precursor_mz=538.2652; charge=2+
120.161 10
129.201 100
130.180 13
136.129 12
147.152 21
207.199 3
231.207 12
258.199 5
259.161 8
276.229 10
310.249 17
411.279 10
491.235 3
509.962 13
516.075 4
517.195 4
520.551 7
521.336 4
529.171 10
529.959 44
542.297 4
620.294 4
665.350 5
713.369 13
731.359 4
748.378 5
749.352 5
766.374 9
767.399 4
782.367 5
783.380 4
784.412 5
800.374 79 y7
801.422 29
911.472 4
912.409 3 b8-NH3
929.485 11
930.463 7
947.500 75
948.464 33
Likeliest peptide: KFSGNMTYK
Confidence in the match: 60%
Alternatives: n/a
Neutral mass: 1074.516 Da

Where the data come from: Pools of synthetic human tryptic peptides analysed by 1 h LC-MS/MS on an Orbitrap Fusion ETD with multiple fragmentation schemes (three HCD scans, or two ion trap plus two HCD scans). Experimental condition: run type: standard. The experiment used HCD for fragmentation. Material: synthetic peptides.